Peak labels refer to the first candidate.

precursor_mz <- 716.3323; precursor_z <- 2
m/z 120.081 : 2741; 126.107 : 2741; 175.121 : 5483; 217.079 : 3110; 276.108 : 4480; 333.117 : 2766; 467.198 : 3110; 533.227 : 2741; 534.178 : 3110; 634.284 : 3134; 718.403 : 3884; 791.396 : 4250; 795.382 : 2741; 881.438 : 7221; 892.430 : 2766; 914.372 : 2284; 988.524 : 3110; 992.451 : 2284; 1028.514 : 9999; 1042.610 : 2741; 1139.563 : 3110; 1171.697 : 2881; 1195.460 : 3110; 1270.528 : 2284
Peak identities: 120.081 immonium F, 175.121 y1+, 276.108 b3+, 533.227 b5-H2O+, 718.403 y6+, 881.438 y7+, 914.372 b8+, 1028.514 y8+, 1139.563 y9-NH3+
Rank 1: SGMQFYAELTER
Match probability: 90%
Modified residues: none
Theoretical neutral mass: 1430.6500 Da
Backbone bonds with an ion: 6 of 11
Order not shown by the fragments: S1-M3, A7-E8, L9-E11

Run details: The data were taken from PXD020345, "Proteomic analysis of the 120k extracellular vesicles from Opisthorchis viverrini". The sample derives from Opisthorchis viverrini. Conditions of this sample: material: 120k extracellular vesicles from adult worm excretory/secretory products; medium: RPMI 1640 with 1% glucose; extract: intravesicular cargo proteins (sonication release); fraction: gel slice 2. Proteolysis was carried out with trypsin. Acquisition instrument: TripleTOF 6600.